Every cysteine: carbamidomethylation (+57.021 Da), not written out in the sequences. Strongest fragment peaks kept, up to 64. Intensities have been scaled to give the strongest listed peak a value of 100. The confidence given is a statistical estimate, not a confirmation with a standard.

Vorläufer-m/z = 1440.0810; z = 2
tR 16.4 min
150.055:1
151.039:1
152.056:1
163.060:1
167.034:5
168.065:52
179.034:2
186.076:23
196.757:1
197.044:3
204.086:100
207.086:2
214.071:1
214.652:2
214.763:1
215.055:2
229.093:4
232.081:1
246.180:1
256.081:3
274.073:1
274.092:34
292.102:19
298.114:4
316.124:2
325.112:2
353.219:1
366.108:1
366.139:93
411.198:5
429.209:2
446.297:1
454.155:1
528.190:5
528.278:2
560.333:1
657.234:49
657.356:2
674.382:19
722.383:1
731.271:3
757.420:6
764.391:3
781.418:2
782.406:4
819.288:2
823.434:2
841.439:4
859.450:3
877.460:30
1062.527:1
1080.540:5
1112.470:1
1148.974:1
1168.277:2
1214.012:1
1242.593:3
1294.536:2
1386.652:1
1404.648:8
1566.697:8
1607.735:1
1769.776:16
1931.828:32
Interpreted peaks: 246.180: y2 | 446.297: y4 | 229.093: b3 | 429.209: b5 | 528.278: b6 | 411.198: b5-H2O | 168.065: ox HexNAc-2H2O | 186.076: ox HexNAc-H2O | 204.086: ox HexNAc | 274.092: ox NeuAc-H2O | 292.102: ox NeuAc | 366.139: ox HexHexNAc | 528.190: ox Hex2HexNAc | 657.234: ox HexHexNAcNeuAc | 674.382: Y0 | 877.460: Y1 | 1080.540: Y2 | 1242.593: Y3 | 1404.648: Y4 | 1566.697: Y5
Proposed peptide: GGN(HexNAc4Hex5NeuAc2)LSVK
Confidence: 90%
PTMs: an N-glycan of composition HexNAc4Hex5NeuAc2 on N3
Molecular formula: C112H187N15O71
Monoisotopic mass: 2878.1483 Da
Measured neutral mass: 2878.147 Da
Residues whose order the peaks leave open: G1-N3, L4-S5

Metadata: Protein digestion was performed with trypsin. Method used for fragmentation: HCD.